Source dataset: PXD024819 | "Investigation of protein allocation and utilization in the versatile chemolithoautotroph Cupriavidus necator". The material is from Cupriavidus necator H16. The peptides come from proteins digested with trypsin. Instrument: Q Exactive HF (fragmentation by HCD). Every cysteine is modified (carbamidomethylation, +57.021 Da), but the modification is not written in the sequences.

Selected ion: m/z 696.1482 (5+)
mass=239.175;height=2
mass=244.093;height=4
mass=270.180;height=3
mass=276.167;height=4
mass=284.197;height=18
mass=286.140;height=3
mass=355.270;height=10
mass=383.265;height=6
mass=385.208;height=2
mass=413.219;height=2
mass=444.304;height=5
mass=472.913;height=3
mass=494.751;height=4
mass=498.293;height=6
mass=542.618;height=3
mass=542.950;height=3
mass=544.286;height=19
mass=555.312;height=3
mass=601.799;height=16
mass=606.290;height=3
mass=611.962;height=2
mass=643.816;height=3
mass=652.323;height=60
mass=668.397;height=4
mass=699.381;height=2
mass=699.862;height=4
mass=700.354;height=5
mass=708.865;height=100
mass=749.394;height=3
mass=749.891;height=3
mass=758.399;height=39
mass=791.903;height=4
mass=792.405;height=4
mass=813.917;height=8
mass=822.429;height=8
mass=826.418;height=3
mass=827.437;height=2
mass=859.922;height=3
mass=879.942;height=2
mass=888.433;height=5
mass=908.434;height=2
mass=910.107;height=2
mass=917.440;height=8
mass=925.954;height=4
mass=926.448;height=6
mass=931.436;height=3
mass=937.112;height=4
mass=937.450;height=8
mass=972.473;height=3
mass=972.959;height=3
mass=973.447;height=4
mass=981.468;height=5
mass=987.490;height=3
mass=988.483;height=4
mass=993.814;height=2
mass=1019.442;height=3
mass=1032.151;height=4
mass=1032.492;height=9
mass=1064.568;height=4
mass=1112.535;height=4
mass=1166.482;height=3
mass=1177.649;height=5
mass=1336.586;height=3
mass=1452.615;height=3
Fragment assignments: 244.093 (internal DQ), 270.180 (internal GLV), 284.197 (b3), 286.140 (internal N(deam)GL), 355.270 (a4), 383.265 (b4), 385.208 (internal GLVN(deam)), 413.219 (y6++), 444.304 (y3), 472.913 (y11+++), 494.751 (y7++), 498.293 (b5), 544.286 (y8++), 555.312 (b6), 601.799 (y9++), 643.816 (y10-NH3++), 652.323 (y10++), 668.397 (b7), 699.862 (y11-H2O++), 700.354 (y11-NH3++), 708.865 (y11++), 749.394 (y12-H2O++), 749.891 (y12-NH3++), 758.399 (y12++), 813.917 (y13-NH3++), 822.429 (y13++), 859.922 (b16++), 879.942 (y14++), 908.434 (b17-H2O++), 917.440 (b17++), 937.112 (y23+++), 937.450 (y23+++ M+1), 972.959 (b18-NH3++), 981.468 (b18++), 987.490 (y16++), 993.814 (y25+++), 1032.151 (y26+++), 1032.492 (y26+++ M+1), 1112.535 (y18++)
Best hit: LGLVN(deam)GLM(ox)TTVHSYTNDQVLTDVYHEDLRR [98%]
Mods: deamidation on N5 and oxidation on M8 | Formula: C150H238N42O51S | Precursor mass error: +0.1 ppm | Share of listed intensity explained: 83% | Backbone bonds with an ion: 17 of 29 | Protein: Glyceraldehyde-3-phosphate dehydrogenase, chromosomal (cbbGC, P50321) | Protein positions: 171-200